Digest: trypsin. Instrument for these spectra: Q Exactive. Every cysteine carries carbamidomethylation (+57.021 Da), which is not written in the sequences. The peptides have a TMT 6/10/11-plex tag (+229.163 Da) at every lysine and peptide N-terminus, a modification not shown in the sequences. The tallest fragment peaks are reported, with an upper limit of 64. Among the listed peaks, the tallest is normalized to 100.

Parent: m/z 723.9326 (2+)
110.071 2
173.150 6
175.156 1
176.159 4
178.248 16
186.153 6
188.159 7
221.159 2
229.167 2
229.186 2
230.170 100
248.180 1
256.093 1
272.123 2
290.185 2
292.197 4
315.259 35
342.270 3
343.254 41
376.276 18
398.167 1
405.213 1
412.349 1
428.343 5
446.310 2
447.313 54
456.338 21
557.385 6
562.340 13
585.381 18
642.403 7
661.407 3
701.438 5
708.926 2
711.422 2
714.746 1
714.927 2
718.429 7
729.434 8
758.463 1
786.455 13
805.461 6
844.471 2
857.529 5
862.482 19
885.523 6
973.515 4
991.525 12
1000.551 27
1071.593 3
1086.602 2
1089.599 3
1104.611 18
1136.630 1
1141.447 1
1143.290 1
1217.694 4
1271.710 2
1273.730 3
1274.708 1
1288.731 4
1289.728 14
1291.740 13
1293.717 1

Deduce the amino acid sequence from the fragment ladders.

The precursor at m/z 723.9326, charge 2+, has a neutral mass of 1445.851 Da.

y ladder as read from the C-terminus, with water plus a proton (19.018) as the base:
y1 376.276: +357.258 = K(+229.16)
y2 447.313: +71.037 = A
y3 562.340: +115.027 = D
y4 661.407: +99.067 = V
y5 718.429: +57.022 = G
y6 805.461: +87.032 = S
y7 862.482: +57.021 = G
y8 991.525: +129.043 = E
y9 1104.611: +113.086 = L/I
Gap between the last y ion and the whole peptide (MH+): 342.25 = L/I with the terminal +229.16

Stepping through the b ions from the N-terminus, beginning from a proton (1.007):
b1 343.254: +342.247 = L/I with the terminal +229.16
b2 456.338: +113.084 = L/I
b3 585.381: +129.043 = E
b4 642.403: +57.022 = G
b5 729.434: +87.031 = S
b6 786.455: +57.021 = G
b7 885.523: +99.068 = V
b8 1000.551: +115.028 = D
b9 1071.593: +71.042 = A
Beyond the last b ion, up to the whole peptide (MH+, less water): 357.25 = K(+229.16)

Match: ILEGSGVDAK, calculated mass 1445.850 Da. The steps do not tell L from I, so the letters chosen there are not shown by the ladders.

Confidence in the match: 99%
Matched peaks:
* 376.276 = y1
* 447.313 = y2
* 562.340 = y3
* 661.407 = y4
* 718.429 = y5
* 805.461 = y6
* 862.482 = y7
* 991.525 = y8
* 1104.611 = y9
* 343.254 = b1
* 456.338 = b2
* 585.381 = b3
* 642.403 = b4
* 729.434 = b5
* 786.455 = b6
* 885.523 = b7
* 1000.551 = b8
* 1071.593 = b9
* 844.471 = y7-H2O
* 973.515 = y8-H2O
* 1086.602 = y9-H2O
* 711.422 = b5-H2O
* 315.259 = a1
* 428.343 = a2
* 557.385 = a3
* 701.438 = a5
* 758.463 = a6
* 857.529 = a7
* 714.927 = parent-H2O^2+
* 272.123 = int(GVD)
* 230.170 = whole tag